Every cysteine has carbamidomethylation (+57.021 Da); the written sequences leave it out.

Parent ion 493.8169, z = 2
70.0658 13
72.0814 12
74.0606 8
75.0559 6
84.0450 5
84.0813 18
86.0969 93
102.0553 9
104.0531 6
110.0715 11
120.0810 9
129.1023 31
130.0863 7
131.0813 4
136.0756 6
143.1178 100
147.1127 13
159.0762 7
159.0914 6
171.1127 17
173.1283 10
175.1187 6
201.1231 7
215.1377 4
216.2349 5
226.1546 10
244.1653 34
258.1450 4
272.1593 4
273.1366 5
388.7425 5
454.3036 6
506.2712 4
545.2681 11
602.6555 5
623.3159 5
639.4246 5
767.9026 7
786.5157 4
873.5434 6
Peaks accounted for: y1 at 147.1127, y7 at 786.5157, y8 at 873.5434, b2 at 201.1231, b3 at 258.1450, y1-H2O at 129.1023, y1-NH3 at 130.0863, a2 at 173.1283, Imm-V at 72.0814, Imm-E-H2O at 84.0450, Imm-K-NH3 at 84.0813, Imm-L/I at 86.0969, Imm-E at 102.0553
Suggested sequence: ISGVELLKK
P(correct): 0.99
Mods: none; Chemical formula: C45H83N11O13; Monoisotopic mass: 985.6172 Da; Cleavages seen: 4 of 8; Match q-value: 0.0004; Protein match: Sulfotransferase 1B1 (Sult1b1, Q9QWG7); Residues: 91-99; Observed mass: 985.619 Da

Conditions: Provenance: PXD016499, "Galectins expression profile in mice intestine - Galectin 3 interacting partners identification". The biological material was derived from Mus musculus. Jejunum enterocyte lysates (Triton X-100/NP40); lactose-agarose pull-down with on-bead trypsin/LysC digestion, or Gal3-His Ni-NTA pull-down, SDS-PAGE band, in-gel digestion, StageTip desalting; nanoLC-MS/MS on Q Exactive HF-X or Orbitrap Fusion. Sample conditions: strain: C57BL/6; material: jejunum enterocytes. The peptides result from digestion with trypsin. Fragmented using HCD.